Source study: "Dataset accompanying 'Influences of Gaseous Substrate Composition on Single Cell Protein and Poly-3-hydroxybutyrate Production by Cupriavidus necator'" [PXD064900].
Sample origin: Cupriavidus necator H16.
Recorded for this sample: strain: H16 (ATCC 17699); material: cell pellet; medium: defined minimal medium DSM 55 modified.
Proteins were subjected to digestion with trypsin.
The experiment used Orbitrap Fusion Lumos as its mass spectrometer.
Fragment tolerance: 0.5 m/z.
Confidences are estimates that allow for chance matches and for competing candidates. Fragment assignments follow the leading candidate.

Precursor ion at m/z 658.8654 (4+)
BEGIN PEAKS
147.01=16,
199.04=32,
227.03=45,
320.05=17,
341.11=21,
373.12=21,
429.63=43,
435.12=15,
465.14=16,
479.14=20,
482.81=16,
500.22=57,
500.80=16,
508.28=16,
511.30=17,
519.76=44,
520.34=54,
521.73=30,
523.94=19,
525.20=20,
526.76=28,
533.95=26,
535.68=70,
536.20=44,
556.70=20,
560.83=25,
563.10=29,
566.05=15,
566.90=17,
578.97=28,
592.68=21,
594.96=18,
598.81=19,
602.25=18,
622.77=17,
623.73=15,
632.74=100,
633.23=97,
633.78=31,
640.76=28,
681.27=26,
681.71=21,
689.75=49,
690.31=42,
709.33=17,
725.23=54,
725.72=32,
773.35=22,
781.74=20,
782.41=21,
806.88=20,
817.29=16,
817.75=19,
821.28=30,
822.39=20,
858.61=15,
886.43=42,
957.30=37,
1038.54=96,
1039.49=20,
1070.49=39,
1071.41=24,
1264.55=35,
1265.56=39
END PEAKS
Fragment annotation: 147.01 (y1 +K) | 1038.54 (y9) | 519.76 (y9++) | 1264.55 (y11 +PE) | 632.74 (y11++) | 689.75 (y12++ +N) | 725.23 (y13++ +A) | 782.41 (y14++ +L) | 521.73 (y14+++) | 817.75 (y15++ +A) | 320.05 (b3 +TM(ox)A) | 435.12 (b4 +D) | 563.10 (b5 +K) | 886.43 (b8 +PII) | 500.22 (b9++ +L) | 1070.49 (b10 +A) | 535.68 (b10++) | 525.20 (y5-H2O) | 1039.49 (y9 M+1) | 1071.41 (b10 M+1)
Putative peptide: TM(ox)ADKPIILALANPEPEIRPEVAK 0.99
Modified residues: oxidation on M2; Monoisotopic mass: 2631.4306 Da; Source protein: Malic enzyme (NADP) (maeB, Q0KCX7); Species: Cupriavidus necator; Residues whose order the peaks leave open: T1-A3, P6-I8, P14-E15, P16-A23